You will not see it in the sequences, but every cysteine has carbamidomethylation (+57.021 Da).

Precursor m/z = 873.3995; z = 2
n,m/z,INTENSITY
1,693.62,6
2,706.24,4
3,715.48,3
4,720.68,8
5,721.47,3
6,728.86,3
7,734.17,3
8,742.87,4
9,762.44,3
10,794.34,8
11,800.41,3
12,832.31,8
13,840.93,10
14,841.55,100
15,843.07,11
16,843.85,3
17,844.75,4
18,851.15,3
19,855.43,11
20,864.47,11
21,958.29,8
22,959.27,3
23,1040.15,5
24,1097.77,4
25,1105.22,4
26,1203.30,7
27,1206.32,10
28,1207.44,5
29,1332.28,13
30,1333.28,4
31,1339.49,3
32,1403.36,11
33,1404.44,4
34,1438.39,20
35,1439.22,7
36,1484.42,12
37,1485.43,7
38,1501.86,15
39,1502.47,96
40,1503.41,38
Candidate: GTFSM(+15.99)TFDHYEAVPK
Confidence: almost certain
Other contenders: none found
Precursor error: +4.5 ppm; Explained intensity: 55%; Backbone bonds with an ion: 12 of 14; Precursor neutral mass: 1744.784 Da; Residues the ladder does not order: S4-M5, P14-K15
Peak identities:
- 1502.47: b13
- 1503.41: b13 13C
- 1332.28: b11
- 1484.42: b13-H2O
- 864.47: precursor-H2O++
- 1403.36: b12
- 843.07: y7
- 1206.32: y10
- 794.34: y13++
- 720.68: y12++
- 958.29: y8
- 1203.30: b10
- 1040.15: b9
- 1207.44: y10 13C
- 1333.28: b11 13C
- 706.24: y6
- 1404.44: b12 13C
- 1105.22: y9
- 844.75: y14++
- 959.27: y8 13C

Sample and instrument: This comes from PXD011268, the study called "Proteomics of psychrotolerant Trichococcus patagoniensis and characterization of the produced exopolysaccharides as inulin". Sample from Trichococcus patagoniensis. The study examines cold adaptation in the psychrotolerant bacterium Trichococcus patagoniensis, which grows best at 30 °C but can grow below 0 °C and produces exopolysaccharide in the cold. Proteomes of cells grown at 0 °C and 30 °C were compared in quadruplicate cultures. Each sample was split into 4 gel slices, and the exopolysaccharide was characterised. Sample conditions: strain: DSM 18806T; material: cells; treatment: growth at 30 °C; extract: French press lysate, in-gel tryptic digest; fraction: gel slice a. The protease used was trypsin. Run on LTQ Orbitrap, fragmented with CID. Fragments were measured at unit resolution, so match them within 0.5 m/z.